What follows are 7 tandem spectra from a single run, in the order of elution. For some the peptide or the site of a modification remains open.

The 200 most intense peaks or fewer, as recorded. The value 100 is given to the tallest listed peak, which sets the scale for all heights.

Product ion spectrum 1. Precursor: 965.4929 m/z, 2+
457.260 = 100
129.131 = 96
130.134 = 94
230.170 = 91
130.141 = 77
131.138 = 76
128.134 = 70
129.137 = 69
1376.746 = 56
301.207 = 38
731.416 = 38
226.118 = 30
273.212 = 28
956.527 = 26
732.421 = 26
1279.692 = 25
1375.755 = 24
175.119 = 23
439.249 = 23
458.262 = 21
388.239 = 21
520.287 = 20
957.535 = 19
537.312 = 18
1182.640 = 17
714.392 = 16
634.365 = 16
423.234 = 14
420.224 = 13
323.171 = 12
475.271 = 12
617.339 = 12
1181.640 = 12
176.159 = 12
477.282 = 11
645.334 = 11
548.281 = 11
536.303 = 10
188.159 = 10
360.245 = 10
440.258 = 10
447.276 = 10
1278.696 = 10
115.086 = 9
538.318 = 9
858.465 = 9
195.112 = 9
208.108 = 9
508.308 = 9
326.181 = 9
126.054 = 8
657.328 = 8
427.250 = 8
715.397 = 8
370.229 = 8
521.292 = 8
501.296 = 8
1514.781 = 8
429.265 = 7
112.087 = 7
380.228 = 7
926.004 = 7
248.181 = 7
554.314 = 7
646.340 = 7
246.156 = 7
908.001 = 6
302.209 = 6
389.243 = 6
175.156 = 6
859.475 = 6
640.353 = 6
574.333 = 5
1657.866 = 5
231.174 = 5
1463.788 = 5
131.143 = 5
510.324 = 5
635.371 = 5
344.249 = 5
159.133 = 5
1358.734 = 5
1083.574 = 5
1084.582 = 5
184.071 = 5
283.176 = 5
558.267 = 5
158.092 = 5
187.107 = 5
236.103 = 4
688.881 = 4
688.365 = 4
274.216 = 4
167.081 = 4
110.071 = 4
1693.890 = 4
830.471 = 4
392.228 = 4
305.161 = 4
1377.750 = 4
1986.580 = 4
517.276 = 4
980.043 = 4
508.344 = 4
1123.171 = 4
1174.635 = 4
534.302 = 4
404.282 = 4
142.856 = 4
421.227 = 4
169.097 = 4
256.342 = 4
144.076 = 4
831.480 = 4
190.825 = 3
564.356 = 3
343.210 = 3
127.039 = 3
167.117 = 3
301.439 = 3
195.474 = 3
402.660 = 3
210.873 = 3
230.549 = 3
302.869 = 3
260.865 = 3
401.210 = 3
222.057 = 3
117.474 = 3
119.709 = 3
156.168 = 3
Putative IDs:
1. [+229.1629]-ASS[+79.9663]PPPQPQPPPPPAR (99%)
Peaks accounted for: 175.119 is y1, 246.156 is y2, 343.210 is y3, 440.258 is y4, 537.312 is y5, 634.365 is y6, 731.416 is y7, 956.527 is y9, 1181.640 is y11, 1278.696 is y12, 1375.755 is y13, 301.207 is b1, 388.239 is b2, 158.092 is y1-NH3, 326.181 is y3-NH3, 423.234 is y4-NH3, 520.287 is y5-NH3, 617.339 is y6-NH3, 714.392 is y7-NH3, 1358.734 is y13-NH3, 370.229 is b2-H2O, 457.260 is b3-H3PO4, 554.314 is b4-H3PO4, 273.212 is a1, 360.245 is a2, 167.117 is internal-PP-CO, 169.097 is internal-PA, 195.112 is internal-PP, 226.118 is internal-PQ, 323.171 is internal-PPQ, 420.224 is internal-PPPQ, 517.276 is internal-PPPQP, 548.281 is internal-PPQPQ, 645.334 is internal-PPPQPQ, 112.087 is imm. R-NH3, 230.170 is whole tag, 128.134 is reporter ion, 129.131 is reporter ion, 129.137 is reporter ion, 130.134 is reporter ion, 130.141 is reporter ion, 131.138 is reporter ion, 131.143 is reporter ion, 231.174 is whole tag isotope, 274.216 is a1 isotope, 302.209 is b1 isotope, 389.243 is b2 isotope, 421.227 is internal-PPPQ isotope, 458.262 is b3-H3PO4 isotope, 521.292 is y5-NH3 isotope, 538.318 is y5 isotope, 635.371 is y6 isotope, 646.340 is internal-PPPQPQ isotope, 715.397 is y7-NH3 isotope, 732.421 is y7 isotope, 957.535 is y9 isotope, 1182.640 is y11 isotope

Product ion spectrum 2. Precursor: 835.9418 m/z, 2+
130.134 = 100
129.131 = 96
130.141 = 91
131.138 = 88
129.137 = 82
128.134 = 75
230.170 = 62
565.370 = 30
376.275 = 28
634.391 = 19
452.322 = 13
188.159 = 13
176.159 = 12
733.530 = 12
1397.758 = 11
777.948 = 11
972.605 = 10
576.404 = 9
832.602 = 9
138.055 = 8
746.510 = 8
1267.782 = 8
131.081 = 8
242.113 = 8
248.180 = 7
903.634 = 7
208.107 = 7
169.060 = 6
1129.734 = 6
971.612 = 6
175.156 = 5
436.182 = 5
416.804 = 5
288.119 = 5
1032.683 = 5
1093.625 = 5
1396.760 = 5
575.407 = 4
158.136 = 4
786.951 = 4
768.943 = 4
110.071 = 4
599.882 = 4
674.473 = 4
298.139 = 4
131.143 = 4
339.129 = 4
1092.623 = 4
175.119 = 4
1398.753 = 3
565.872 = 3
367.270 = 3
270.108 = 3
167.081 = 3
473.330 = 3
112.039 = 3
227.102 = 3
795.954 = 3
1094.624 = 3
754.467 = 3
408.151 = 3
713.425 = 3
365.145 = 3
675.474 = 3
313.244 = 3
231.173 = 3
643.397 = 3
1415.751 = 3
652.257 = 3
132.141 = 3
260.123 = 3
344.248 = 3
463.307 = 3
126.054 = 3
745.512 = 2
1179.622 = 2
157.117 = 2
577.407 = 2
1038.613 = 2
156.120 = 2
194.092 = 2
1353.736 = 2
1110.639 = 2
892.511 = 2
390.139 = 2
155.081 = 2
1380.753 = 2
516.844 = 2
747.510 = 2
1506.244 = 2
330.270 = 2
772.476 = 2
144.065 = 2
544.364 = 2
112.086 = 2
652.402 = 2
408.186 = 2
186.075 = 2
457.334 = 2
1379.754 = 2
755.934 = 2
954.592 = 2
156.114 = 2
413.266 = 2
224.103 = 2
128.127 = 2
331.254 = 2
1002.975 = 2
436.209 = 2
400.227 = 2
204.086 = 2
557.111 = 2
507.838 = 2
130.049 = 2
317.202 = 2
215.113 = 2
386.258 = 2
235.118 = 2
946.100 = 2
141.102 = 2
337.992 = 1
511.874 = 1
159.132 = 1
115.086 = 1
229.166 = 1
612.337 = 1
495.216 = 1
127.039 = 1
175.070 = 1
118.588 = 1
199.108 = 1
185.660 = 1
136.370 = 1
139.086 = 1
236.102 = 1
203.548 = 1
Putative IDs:
1. [+42.0106]-SGTSS[+79.9663]PEAVK[+229.1629]K[+229.1629] (98%)
Peaks accounted for: 376.275 is y1, 733.530 is y2, 832.602 is y3, 903.634 is y4, 1032.683 is y5, 516.844 is y5 2+, 1129.734 is y6, 565.370 is y6 2+, 288.119 is b3, 507.838 is y5-H2O 2+, 599.882 is y7-H3PO4 2+, 643.397 is y8-H3PO4 2+, 169.060 is b2-H2O, 270.108 is b3-H2O, 260.123 is a3, 786.951 is prec-H3PO4 2+, 298.139 is internal-PEA, 754.467 is internal-PEAVK[+229.1629], 230.170 is whole tag, 128.127 is reporter ion, 128.134 is reporter ion, 129.131 is reporter ion, 129.137 is reporter ion, 130.134 is reporter ion, 130.141 is reporter ion, 131.138 is reporter ion, 131.143 is reporter ion, 132.141 is reporter ion isotope, 231.173 is whole tag isotope, 565.872 is y6 2+ isotope

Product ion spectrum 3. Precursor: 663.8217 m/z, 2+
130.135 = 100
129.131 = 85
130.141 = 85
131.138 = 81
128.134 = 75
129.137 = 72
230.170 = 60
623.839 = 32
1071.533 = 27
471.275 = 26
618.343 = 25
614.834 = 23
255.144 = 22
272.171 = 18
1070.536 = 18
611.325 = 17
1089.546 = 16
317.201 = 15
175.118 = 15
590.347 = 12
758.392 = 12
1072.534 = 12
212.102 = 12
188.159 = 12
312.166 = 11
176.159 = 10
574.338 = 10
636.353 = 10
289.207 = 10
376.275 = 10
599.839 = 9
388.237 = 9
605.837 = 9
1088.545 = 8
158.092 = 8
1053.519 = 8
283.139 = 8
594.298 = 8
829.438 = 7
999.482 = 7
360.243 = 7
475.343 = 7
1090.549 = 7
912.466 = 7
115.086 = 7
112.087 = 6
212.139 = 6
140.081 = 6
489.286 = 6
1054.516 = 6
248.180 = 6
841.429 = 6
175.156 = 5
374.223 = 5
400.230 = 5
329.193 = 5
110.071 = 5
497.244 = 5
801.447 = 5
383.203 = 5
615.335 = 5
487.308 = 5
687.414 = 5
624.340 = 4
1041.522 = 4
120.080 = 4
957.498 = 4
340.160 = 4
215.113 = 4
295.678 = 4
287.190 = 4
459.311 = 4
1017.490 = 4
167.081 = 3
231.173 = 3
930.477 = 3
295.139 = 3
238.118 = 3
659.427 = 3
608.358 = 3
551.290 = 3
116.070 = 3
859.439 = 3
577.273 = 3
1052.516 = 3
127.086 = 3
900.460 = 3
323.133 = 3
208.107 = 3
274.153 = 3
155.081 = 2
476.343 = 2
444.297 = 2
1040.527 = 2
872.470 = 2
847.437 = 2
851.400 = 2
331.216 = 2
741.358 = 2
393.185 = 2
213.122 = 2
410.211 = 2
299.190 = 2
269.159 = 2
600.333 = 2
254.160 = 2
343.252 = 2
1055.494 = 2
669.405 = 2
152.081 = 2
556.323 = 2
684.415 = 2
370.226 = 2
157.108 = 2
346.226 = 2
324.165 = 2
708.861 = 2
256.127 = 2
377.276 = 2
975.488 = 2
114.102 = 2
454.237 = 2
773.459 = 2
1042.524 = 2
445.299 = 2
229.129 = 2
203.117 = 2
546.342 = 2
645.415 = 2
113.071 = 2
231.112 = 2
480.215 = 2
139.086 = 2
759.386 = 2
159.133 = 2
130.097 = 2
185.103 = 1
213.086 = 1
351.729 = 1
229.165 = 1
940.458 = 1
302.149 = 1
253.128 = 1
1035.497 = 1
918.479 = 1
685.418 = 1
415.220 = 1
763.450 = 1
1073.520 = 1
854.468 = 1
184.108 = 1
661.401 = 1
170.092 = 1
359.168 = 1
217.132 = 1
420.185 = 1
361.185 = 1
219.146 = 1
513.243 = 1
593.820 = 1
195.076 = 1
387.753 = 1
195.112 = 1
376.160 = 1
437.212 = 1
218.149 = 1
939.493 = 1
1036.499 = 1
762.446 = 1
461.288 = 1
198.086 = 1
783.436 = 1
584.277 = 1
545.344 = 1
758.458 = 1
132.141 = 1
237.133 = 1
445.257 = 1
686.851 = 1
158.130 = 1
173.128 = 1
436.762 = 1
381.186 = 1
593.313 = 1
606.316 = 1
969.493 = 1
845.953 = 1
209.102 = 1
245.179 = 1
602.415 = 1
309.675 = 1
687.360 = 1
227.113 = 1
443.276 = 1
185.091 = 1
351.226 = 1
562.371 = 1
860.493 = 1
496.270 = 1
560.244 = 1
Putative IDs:
1. [+229.1629]-SAT[+79.9663]FPNAGPR (95%)
Peaks accounted for: 175.118 is y1, 272.171 is y2, 329.193 is y3, 400.230 is y4, 611.325 is y6, 758.392 is y7, 317.201 is b1, 388.237 is b2, 157.108 is y1-H2O, 158.092 is y1-NH3, 254.160 is y2-H2O, 255.144 is y2-NH3, 312.166 is y3-NH3, 383.203 is y4-NH3, 497.244 is y5-NH3, 594.298 is y6-NH3, 841.429 is y8-H3PO4, 912.466 is y9-H3PO4, 370.226 is b2-H2O, 471.275 is b3-H3PO4, 618.343 is b4-H3PO4, 829.438 is b6-H3PO4, 957.498 is b8-H3PO4, 289.207 is a1, 360.243 is a2, 614.834 is prec-H3PO4 2+, 283.139 is internal-PNA, 340.160 is internal-PNAG, 359.168 is internal-FPN, 437.212 is internal-PNAGP, 112.087 is imm. R-NH3, 120.080 is imm. F, 230.170 is whole tag, 128.134 is reporter ion, 129.131 is reporter ion, 129.137 is reporter ion, 130.135 is reporter ion, 130.141 is reporter ion, 131.138 is reporter ion, 132.141 is reporter ion isotope, 231.173 is whole tag isotope, 615.335 is prec-H3PO4 2+ isotope

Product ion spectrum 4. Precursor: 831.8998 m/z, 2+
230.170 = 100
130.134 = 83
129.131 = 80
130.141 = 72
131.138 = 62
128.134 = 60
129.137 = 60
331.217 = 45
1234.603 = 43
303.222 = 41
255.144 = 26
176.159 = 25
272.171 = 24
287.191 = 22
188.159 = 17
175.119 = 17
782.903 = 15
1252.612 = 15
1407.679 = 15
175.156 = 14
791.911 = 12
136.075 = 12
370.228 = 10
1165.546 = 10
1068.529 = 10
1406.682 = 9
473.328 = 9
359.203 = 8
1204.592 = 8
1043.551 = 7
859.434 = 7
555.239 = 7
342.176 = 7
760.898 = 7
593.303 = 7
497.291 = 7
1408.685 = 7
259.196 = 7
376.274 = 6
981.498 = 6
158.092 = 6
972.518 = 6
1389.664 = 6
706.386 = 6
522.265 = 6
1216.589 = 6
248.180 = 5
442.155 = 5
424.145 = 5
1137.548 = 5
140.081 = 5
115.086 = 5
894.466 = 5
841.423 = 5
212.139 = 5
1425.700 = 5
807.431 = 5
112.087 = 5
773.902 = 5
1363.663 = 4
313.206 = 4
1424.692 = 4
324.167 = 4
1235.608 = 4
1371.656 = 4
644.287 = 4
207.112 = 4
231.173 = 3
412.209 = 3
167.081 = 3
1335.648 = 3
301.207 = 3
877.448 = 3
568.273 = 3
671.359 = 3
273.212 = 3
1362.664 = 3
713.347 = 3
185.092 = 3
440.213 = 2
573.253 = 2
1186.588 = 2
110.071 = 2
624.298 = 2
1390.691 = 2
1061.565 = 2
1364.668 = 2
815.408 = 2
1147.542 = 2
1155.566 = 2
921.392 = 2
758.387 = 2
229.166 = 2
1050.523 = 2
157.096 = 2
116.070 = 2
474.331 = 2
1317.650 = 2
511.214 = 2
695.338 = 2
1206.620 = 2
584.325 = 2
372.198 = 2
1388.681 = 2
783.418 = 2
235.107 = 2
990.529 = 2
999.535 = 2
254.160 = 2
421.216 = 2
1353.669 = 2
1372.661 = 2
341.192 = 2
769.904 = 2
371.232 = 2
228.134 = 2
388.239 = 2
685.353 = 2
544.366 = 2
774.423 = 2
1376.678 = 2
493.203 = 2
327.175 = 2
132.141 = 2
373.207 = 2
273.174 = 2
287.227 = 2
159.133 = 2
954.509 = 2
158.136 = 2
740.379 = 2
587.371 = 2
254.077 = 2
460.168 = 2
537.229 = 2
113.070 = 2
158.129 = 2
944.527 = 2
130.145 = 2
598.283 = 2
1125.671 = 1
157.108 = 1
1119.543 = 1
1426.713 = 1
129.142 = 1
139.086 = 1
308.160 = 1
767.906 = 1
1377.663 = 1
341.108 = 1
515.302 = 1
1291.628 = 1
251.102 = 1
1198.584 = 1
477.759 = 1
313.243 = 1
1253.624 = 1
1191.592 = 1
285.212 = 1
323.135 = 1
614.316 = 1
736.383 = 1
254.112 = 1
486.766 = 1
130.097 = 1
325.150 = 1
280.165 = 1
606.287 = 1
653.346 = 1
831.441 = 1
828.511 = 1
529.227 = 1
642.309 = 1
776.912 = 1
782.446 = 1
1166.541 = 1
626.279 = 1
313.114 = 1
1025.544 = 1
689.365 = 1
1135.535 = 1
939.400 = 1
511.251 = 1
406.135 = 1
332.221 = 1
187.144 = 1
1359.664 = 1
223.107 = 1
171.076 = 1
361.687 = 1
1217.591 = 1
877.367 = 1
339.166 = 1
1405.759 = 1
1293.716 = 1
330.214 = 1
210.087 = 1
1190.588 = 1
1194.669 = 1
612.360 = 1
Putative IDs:
1. [+229.1629]-TPS[+79.9663]SSSTLAYSPR (70%)
2. [+229.1629]-T[+79.9663]PSSSSTLAYSPR (30%)
Peaks accounted for, assuming the first: 175.119 is y1, 272.171 is y2, 359.203 is y3, 522.265 is y4, 593.303 is y5, 706.386 is y6, 807.431 is y7, 894.466 is y8, 981.498 is y9, 1068.529 is y10, 331.217 is b1, 157.108 is y1-H2O, 158.092 is y1-NH3, 254.160 is y2-H2O, 255.144 is y2-NH3, 341.192 is y3-H2O, 342.176 is y3-NH3, 689.365 is y6-NH3, 1050.523 is y10-H2O, 1137.548 is y11-H3PO4, 1234.603 is y12-H3PO4, 497.291 is b3-H3PO4, 584.325 is b4-H3PO4, 671.359 is b5-H3PO4, 758.387 is b6-H3PO4, 859.434 is b7-H3PO4, 939.400 is b7-H2O, 972.518 is b8-H3PO4, 1043.551 is b9-H3PO4, 1206.620 is b10-H3PO4, 1390.691 is b12-H3PO4, 303.222 is a1, 782.903 is prec-H3PO4 2+, 157.096 is internal-SP-CO, 167.081 is internal-SP-H2O, 185.092 is internal-SP, 207.112 is internal-AY-CO, 223.107 is internal-YS-CO, 235.107 is internal-AY, 251.102 is internal-YS, 373.207 is internal-STLA, 112.087 is imm. R-NH3, 136.075 is imm. Y, 230.170 is whole tag, 128.134 is reporter ion, 129.131 is reporter ion, 129.137 is reporter ion, 129.142 is reporter ion, 130.134 is reporter ion, 130.141 is reporter ion, 130.145 is reporter ion, 131.138 is reporter ion, 132.141 is reporter ion isotope, 231.173 is whole tag isotope, 273.174 is y2 isotope, 332.221 is b1 isotope, 1235.608 is y12-H3PO4 isotope

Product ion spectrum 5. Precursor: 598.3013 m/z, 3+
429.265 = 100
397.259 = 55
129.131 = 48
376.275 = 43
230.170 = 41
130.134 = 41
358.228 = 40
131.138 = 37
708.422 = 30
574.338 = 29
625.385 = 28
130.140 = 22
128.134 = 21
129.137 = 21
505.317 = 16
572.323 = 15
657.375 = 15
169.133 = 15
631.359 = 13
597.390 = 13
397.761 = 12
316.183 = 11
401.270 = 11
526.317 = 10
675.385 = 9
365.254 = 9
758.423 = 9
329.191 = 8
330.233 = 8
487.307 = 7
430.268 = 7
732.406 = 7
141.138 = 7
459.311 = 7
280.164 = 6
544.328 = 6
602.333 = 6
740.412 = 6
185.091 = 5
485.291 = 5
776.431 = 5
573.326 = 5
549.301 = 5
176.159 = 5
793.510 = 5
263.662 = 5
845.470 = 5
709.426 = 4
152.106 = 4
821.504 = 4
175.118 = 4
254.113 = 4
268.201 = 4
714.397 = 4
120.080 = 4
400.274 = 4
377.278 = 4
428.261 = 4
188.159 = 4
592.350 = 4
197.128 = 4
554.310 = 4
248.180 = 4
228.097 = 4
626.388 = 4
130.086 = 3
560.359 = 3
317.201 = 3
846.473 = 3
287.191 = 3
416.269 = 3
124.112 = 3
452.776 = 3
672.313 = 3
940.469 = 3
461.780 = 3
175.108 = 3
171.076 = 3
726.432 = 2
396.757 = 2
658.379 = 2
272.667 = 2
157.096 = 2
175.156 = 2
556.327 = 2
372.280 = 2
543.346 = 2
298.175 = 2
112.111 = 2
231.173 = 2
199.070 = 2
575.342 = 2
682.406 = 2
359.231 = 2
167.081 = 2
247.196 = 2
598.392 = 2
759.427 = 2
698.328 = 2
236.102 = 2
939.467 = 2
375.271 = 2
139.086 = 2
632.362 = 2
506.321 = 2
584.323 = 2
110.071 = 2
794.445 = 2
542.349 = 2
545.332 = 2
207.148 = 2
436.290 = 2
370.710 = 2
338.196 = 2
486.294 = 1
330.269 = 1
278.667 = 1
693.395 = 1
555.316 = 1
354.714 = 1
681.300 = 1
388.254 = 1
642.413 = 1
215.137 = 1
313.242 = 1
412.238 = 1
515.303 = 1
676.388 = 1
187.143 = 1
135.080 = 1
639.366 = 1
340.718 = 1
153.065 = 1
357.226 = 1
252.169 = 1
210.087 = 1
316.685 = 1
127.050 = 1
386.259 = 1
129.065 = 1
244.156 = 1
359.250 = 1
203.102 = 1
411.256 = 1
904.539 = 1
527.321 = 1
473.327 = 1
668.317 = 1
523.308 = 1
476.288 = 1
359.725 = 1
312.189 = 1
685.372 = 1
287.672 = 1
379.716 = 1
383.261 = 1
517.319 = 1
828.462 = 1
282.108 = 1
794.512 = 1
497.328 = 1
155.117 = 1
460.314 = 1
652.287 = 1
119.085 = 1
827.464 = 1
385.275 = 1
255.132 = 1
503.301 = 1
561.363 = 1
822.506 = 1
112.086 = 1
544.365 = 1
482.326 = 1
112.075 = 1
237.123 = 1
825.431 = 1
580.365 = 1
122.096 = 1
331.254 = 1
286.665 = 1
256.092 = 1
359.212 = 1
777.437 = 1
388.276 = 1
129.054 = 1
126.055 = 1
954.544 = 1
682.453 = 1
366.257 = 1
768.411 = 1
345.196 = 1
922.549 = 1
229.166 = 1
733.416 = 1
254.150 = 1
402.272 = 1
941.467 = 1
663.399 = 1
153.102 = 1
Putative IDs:
1. [+229.1629]-VASSS[+79.9663]LPVS[+79.9663]AEK[+229.1629] (80%)
2. other (20%)
Peaks accounted for: 376.275 is y1, 505.317 is y2, 939.467 is y6, 400.274 is b2, 487.307 is b3, 574.338 is b4, 359.250 is y1-NH3, 244.156 is y2-H2O 2+, 280.164 is y3-NH3 2+, 556.327 is b4-H2O, 372.280 is a2, 459.311 is a3, 230.170 is whole tag, 128.134 is reporter ion, 129.131 is reporter ion, 129.137 is reporter ion, 130.134 is reporter ion, 130.140 is reporter ion, 131.138 is reporter ion, 231.173 is whole tag isotope, 377.278 is y1 isotope, 460.314 is a3 isotope, 506.321 is y2 isotope, 575.342 is b4 isotope

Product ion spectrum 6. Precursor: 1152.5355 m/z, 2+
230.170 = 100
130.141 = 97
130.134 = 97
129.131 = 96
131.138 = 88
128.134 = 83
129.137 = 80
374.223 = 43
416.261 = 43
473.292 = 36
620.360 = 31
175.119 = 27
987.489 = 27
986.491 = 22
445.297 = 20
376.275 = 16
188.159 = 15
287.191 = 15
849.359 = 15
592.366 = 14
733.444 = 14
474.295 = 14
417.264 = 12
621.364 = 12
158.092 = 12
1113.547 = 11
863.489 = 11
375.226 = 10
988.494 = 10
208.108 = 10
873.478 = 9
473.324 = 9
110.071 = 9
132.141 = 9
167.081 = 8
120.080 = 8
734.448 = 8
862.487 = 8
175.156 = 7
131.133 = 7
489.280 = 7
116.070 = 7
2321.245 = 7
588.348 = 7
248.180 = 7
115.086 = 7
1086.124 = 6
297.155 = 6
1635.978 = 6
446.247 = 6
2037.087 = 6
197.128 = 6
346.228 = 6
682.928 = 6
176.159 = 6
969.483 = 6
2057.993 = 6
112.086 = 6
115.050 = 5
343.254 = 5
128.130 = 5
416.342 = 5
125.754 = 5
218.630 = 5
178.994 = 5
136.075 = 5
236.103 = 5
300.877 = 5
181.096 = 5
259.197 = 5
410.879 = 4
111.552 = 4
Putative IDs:
1. [+229.1629]-GSVFLESDSS[+79.9663]PPSSSDAGLR (40%)
2. [+229.1629]-GSVFLES[+79.9663]DSSPPSSSDAGLR (35%)
3. [+229.1629]-GSVFLESDS[+79.9663]SPPSSSDAGLR (15%)
Peaks accounted for, assuming the first: 175.119 is y1, 416.261 is y4, 986.491 is y10, 287.191 is b1, 374.223 is b2, 473.292 is b3, 620.360 is b4, 733.444 is b5, 862.487 is b6, 158.092 is y1-NH3, 259.197 is a1, 346.228 is a2, 445.297 is a3, 592.366 is a4, 112.086 is imm. R-NH3, 120.080 is imm. F, 230.170 is whole tag, 128.130 is reporter ion, 128.134 is reporter ion, 129.131 is reporter ion, 129.137 is reporter ion, 130.134 is reporter ion, 130.141 is reporter ion, 131.133 is reporter ion, 131.138 is reporter ion, 132.141 is reporter ion isotope, 375.226 is b2 isotope, 417.264 is y4 isotope, 474.295 is b3 isotope, 621.364 is b4 isotope, 734.448 is b5 isotope, 987.489 is y10 isotope, 988.494 is y10 2nd isotope

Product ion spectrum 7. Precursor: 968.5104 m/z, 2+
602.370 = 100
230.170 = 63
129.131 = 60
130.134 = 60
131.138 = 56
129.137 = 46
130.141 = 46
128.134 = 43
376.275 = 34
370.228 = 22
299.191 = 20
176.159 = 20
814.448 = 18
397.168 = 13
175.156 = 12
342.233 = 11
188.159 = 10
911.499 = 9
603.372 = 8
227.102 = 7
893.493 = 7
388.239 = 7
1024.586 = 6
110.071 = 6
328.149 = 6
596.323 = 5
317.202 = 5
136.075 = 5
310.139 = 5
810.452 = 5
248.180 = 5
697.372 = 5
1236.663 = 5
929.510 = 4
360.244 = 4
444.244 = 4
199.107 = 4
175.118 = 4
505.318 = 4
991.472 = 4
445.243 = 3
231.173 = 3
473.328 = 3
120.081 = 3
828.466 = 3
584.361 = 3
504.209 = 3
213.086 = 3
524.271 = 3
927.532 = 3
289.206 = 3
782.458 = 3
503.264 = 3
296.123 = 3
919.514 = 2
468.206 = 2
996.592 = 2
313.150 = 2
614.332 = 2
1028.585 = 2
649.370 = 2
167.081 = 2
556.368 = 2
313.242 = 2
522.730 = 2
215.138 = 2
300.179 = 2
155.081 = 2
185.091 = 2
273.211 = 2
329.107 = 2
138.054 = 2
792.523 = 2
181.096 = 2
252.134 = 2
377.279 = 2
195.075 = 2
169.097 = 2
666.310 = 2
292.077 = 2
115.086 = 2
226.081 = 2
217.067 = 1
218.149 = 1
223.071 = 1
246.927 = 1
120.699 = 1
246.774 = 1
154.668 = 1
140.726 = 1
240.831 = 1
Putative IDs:
1. [+229.1629]-S[+79.9663]APETLTLPDPEK[+229.1629] (60%)
2. [+229.1629]-SAPET[+79.9663]LTLPDPEK[+229.1629] (35%)
Peaks accounted for, assuming the first: 376.275 is y1, 505.318 is y2, 602.370 is y3, 814.448 is y5, 927.532 is y6, 1028.585 is y7, 397.168 is b1, 468.206 is b2, 584.361 is y3-H2O, 370.228 is b2-H3PO4, 596.323 is b4-H3PO4, 697.372 is b5-H3PO4, 810.452 is b6-H3PO4, 911.499 is b7-H3PO4, 991.472 is b7-H2O, 1024.586 is b8-H3PO4, 1236.663 is b10-H3PO4, 919.514 is prec-H3PO4 2+, 169.097 is internal-AP, 185.091 is internal-PD-CO, 199.107 is internal-PE-CO, 213.086 is internal-PD, 215.138 is internal-TL, 227.102 is internal-PE, 310.139 is internal-PDP, 328.149 is internal-PET, 230.170 is whole tag, 128.134 is reporter ion, 129.131 is reporter ion, 129.137 is reporter ion, 130.134 is reporter ion, 130.141 is reporter ion, 131.138 is reporter ion, 231.173 is whole tag isotope, 377.279 is y1 isotope, 603.372 is y3 isotope

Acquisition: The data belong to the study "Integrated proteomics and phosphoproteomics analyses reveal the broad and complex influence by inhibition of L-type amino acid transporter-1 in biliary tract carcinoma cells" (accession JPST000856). The sample originates from Homo sapiens. Recorded for this sample: strain: KKU-100; material: biliary tract cancer cells; extract: IMAC phosphopeptide enrichment. Proteolysis: trypsin. Instrument = Q Exactive.